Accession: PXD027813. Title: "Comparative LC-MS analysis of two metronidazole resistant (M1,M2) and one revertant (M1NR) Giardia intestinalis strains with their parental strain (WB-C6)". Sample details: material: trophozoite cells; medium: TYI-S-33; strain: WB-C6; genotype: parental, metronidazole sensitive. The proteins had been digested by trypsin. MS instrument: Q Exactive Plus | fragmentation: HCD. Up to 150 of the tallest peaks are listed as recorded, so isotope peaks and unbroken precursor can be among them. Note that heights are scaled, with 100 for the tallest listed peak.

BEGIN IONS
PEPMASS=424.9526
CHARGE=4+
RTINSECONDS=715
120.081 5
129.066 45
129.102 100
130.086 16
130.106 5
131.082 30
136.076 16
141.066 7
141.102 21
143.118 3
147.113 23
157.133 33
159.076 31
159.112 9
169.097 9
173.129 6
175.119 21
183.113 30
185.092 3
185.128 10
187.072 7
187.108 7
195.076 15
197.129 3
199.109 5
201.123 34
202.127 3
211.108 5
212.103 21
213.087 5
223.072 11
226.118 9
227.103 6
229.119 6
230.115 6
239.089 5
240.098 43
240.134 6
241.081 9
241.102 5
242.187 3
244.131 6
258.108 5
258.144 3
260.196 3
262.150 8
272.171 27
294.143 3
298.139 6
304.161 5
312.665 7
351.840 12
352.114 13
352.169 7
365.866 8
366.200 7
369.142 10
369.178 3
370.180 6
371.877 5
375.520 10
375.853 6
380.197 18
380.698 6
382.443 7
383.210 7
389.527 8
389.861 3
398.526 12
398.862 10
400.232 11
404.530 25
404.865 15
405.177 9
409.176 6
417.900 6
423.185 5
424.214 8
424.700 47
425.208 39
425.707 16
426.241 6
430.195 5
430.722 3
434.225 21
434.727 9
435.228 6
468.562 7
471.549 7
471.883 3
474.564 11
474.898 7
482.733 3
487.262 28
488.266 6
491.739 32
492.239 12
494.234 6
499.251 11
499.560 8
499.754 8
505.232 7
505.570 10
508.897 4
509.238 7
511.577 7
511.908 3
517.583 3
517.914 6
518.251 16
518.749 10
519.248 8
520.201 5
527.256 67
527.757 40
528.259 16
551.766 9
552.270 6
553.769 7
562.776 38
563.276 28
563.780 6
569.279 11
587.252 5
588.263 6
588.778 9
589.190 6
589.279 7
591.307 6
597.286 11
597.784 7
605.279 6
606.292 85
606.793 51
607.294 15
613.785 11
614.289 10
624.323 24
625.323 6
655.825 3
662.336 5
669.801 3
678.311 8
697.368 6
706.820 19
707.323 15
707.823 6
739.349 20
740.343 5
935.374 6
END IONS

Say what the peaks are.
175.119 y1 | 272.171 y2 | 400.232 y3 | 487.262 y4 | 244.131 y4^2 | 624.323 y5 | 312.665 y5^2 | 739.349 y6 | 370.180 y6^2 | 434.225 y7^2 | 491.739 y8^2 | 527.256 y9^2 | 351.840 y9^3 | 562.776 y10^2 | 375.520 y10^3 | 606.292 y11^2 | 404.530 y11^3 | 655.825 y12^2 | 258.108 b2 | 482.733 y8-H2O^2 | 518.251 y9-H2O^2 | 553.769 y10-H2O^2 | 597.286 y11-H2O^2 | 240.098 b2-H2O | 241.081 b2-NH3 | 369.142 b3-H2O | 230.115 a2 | 240.134 VSA-H2O internal | 258.144 VSA internal | 430.195 ADKD internal | 241.102 b2-H2O M+1 | 375.853 y10^3 M+1 | 404.865 y11^3 M+1 | 434.727 y7^2 M+1 | 435.228 y7^2 M+2 | 488.266 y4 M+1 | 492.239 y8^2 M+1 | 518.749 y9-H2O^2 M+1 | 519.248 y9-H2O^2 M+2 | 527.757 y9^2 M+1 | 528.259 y9^2 M+2 | 563.276 y10^2 M+1 | 563.780 y10^2 M+2 | 597.784 y11-H2O^2 M+1 | 606.793 y11^2 M+1 | 607.294 y11^2 M+2 | 625.323 y5 M+1

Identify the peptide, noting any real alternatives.
EQEVSAADKDHSQPR
Probability: 0.99

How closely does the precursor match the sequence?
The error is 0.0 ppm, given a calculated m/z of 424.9526.

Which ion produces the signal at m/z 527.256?
That peak, m/z 527.256, is y9^2: the last 9 residues (ADKDHSQPR), charge 2+.